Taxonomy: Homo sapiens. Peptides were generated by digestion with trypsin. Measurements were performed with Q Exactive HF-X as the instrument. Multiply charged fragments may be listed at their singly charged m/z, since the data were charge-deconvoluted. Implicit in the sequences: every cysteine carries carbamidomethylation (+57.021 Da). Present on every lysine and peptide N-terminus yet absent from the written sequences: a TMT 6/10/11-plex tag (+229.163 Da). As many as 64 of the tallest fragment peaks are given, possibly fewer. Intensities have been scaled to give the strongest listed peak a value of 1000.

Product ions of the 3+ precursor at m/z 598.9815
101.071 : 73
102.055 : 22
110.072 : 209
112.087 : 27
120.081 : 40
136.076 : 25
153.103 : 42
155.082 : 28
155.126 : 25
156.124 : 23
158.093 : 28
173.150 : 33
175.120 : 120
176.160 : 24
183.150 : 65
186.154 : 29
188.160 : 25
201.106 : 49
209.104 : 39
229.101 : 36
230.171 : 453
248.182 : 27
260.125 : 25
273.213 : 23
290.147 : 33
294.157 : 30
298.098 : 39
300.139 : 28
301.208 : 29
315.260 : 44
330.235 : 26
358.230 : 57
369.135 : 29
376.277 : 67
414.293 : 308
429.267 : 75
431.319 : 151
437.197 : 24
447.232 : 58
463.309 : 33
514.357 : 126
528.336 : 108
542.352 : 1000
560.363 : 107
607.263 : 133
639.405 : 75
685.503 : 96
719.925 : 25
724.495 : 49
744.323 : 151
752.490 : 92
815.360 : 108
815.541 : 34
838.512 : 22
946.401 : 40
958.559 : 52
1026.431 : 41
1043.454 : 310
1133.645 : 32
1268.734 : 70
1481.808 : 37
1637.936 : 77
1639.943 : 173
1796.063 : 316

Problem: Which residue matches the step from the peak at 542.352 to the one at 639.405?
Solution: Between the peaks lies a gap of 97.053, matching proline (P), for which the residue mass is 97.053.

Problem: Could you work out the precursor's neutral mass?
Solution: 1793.923 Da = 3 × (m/z − 1.00728).

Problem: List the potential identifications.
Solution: LAQPLPMAHCANSR
Assignment confidence: high

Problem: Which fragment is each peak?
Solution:
* 175.120 = y1
* 447.232 = y4
* 607.263 = y5
* 744.323 = y6
* 815.360 = y7
* 946.401 = y8
* 1043.454 = y9
* 414.293 = b2
* 542.352 = b3
* 639.405 = b4
* 752.490 = b5
* 158.093 = y1-NH3
* 1026.431 = y9-NH3
* 315.260 = a1
* 514.357 = a3
* 724.495 = a5
* 201.106 = internal PM-CO
* 209.104 = internal AH
* 229.101 = internal PM
* 298.098 = internal HC
* 300.139 = internal PMA
* 369.135 = internal AHC
* 437.197 = internal PMAH
* 101.071 = imm. Q
* 110.072 = imm. H
* 112.087 = imm. R-NH3
* 230.171 = cleaved tag

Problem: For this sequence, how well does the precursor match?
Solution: That is an error of -0.3 ppm, since the calculated m/z is 598.9817.